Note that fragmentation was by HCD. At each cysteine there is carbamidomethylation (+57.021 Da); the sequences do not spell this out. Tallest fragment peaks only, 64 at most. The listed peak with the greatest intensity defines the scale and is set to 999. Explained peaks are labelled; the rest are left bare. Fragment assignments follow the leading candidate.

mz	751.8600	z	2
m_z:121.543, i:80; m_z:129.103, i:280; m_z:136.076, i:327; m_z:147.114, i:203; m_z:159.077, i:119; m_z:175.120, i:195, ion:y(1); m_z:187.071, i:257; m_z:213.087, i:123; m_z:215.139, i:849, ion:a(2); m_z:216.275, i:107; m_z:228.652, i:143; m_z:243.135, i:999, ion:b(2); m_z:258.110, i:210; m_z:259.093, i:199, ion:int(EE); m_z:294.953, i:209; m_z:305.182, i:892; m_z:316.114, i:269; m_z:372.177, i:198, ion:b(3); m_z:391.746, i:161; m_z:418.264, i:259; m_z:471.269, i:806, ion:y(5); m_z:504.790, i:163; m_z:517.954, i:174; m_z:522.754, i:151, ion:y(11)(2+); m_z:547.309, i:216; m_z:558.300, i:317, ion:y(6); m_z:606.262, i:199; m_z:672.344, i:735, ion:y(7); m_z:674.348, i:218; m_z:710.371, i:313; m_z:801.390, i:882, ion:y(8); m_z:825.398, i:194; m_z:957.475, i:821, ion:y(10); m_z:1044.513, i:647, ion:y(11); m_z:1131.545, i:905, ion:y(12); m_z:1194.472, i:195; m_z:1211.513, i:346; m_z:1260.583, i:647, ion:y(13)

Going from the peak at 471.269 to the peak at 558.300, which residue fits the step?
The difference is 87.031, which corresponds to serine (S), residue mass 87.032.

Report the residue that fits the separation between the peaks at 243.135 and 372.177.
A residue mass of 129.043, that of glutamate (E), matches the observed gap of 129.042.

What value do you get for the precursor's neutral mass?
(m/z − 1.00728) × 2 = 1501.705 Da.

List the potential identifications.
LEESSGVENSPAGAR
Reliability: very high

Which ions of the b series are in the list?
b2 and b3.

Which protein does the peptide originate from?
Sec1 family domain-containing protein 1 (SCFD1, Q8WVM8), residues 294 to 308.